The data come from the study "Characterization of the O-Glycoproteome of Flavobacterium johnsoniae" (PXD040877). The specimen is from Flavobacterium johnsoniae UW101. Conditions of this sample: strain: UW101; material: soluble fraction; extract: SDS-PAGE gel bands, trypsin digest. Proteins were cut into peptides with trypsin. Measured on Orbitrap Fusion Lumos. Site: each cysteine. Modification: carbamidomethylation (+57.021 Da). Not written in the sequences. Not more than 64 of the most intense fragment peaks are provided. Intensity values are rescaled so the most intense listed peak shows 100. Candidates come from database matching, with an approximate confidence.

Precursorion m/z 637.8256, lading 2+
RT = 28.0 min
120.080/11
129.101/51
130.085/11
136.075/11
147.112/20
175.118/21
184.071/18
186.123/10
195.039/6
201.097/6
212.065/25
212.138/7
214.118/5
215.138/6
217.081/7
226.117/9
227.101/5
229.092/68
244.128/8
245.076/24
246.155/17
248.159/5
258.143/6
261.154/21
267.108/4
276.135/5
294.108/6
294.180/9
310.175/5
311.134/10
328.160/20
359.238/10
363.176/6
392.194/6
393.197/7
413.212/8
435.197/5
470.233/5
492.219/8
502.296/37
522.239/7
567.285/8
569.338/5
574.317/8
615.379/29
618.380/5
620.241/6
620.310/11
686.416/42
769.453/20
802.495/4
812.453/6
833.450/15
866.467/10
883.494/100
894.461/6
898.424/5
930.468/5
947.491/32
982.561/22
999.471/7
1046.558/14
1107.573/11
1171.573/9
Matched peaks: 175.118 y1 +R, 246.155 y2 +A, 359.238 y3 +I, 502.296 y4 +E(me), 615.379 y5 +I, 686.416 y6 +A, 833.450 y7 +M(ox), 947.491 y8 +N, 1046.558 y9 +V, 229.092 b2 +NN, 328.160 b3 +V, 769.453 y7-CH4SO, 883.494 y8-CH4SO, 930.468 y8-NH3, 982.561 y9-CH4SO, 212.065 b2-NH3, 311.134 b3-NH3, 201.097 a2
Match: NNVNM(ox)AIE(me)IAR (0.90)
Formula: C52H91N17O18S
Calculated mass: 1273.6449 Da
Backbone bonds with an ion: 9 of 10
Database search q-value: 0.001
From protein: glutaryl-CoA dehydrogenase (ETF) (Fjoh_1290, A5FKE5)
Residues: 330-340
Precursor neutral mass: 1273.637 Da